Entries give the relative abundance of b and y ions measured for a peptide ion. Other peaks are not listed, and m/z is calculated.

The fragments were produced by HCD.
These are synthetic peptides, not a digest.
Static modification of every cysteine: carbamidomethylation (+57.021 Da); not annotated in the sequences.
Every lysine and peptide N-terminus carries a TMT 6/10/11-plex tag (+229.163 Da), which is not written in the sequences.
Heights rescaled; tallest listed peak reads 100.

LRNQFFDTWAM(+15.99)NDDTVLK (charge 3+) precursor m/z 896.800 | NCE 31
[343.254,11] (b1);
[371.232,3] (b4++);
[376.276,74] (y1);
[444.766,7] (b5++);
[489.360,70] (y2);
[518.300,6] (b6++);
[575.814,100] (b7++);
[588.428,30] (y3);
[626.338,34] (b8++);
[689.476,45] (y4);
[719.377,43] (b9++);
[754.896,64] (b10++);
[804.503,43] (y5);
[828.414,23] (b11++);
[885.435,21] (b12++);
[888.525,14] (b5);
[919.530,28] (y6);
[942.949,25] (b13++);
[1000.462,27] (b14++);
[1033.573,37] (y7);
[1035.594,7] (b6);
[1050.986,11] (b15++);
[1100.520,10] (b16++);
[1150.621,26] (b7);
[1157.062,6] (b17++);
[1180.608,17] (y8);
[1251.668,28] (b8);
[1437.748,9] (b9);
[1508.785,11] (b10);
[1538.772,9] (y11)

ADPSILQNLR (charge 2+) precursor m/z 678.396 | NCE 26
[175.119,8] (y1);
[288.203,3] (y2);
[301.207,9] (b1);
[402.246,2] (y3);
[416.234,100] (b2);
[513.287,2] (b3);
[600.319,2] (b4);
[643.389,2] (y5);
[713.403,11] (b5);
[756.473,1] (y6);
[826.487,8] (b6);
[843.505,1] (y7);
[940.557,94] (y8);
[954.546,4] (b7);
[1055.584,7] (y9);
[1068.589,5] (b8);
[1181.673,4] (b9)

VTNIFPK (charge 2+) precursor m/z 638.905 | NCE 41
[329.239,31] (b1);
[376.276,24] (y1);
[430.286,17] (b2);
[473.328,100] (y2);
[544.329,61] (b3);
[620.397,24] (y3);
[657.413,35] (b4);
[733.481,5] (y4);
[804.482,20] (b5);
[847.524,2] (y5);
[948.572,7] (y6)

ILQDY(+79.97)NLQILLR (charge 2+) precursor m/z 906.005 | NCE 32
[175.119,52] (y1);
[288.203,15] (y2);
[343.254,100] (b1);
[401.287,24] (y3);
[456.338,54] (b2);
[514.371,17] (y4);
[584.397,24] (b3);
[642.430,12] (y5);
[699.424,54] (b4);
[734.882,2] (y11++);
[755.514,9] (y6);
[869.557,6] (y7);
[942.453,7] (b5);
[1056.496,17] (b6);
[1112.586,34] (y8);
[1169.581,13] (b7);
[1227.613,15] (y9);
[1297.639,17] (b8);
[1355.672,3] (y10);
[1410.723,11] (b9);
[1468.756,41] (y11);
[1523.807,7] (b10);
[1636.891,10] (b11)